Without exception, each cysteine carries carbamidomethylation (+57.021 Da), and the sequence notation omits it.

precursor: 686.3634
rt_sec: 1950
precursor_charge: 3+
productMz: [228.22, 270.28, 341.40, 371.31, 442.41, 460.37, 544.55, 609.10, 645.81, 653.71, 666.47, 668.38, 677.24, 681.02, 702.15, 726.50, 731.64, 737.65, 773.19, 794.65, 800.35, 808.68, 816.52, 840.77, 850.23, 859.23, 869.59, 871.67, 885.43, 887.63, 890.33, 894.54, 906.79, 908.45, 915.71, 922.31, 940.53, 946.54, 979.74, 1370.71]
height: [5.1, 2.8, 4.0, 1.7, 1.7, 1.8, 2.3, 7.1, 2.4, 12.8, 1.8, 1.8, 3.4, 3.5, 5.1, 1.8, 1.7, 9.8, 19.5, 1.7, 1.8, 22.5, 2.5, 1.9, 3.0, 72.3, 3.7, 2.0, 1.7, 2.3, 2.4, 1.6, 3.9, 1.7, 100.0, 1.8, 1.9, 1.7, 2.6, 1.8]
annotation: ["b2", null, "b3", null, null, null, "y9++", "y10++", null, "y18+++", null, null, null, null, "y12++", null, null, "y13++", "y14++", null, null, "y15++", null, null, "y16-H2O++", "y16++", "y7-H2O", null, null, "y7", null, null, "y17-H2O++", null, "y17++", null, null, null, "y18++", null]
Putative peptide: VKITAAAADEAERAAEWVR, probability 99%
Formula: C89H145N27O29; Calculated monoisotopic mass: 2056.0702 Da; Matched intensity: 85%; Bond coverage: 10 of 18; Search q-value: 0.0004; Order not shown by the fragments: A8-D9, A11-E12, R13-R19

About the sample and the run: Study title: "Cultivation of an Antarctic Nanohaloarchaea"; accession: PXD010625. Conditions of this sample: run type: fraction series; organism: Candidatus Nanohaloarchaeum antarcticus with Halorubrum lacusprofundi (enrichment co-culture); material: cells (whole cell protein extract); extract: SDS-PAGE gel slice, in-gel trypsin digest; fraction: gel slice below 52 kDa. The enzyme used for digestion was trypsin. MS used: Orbitrap Fusion Lumos. Fragment m/z values are accurate only to about 0.5.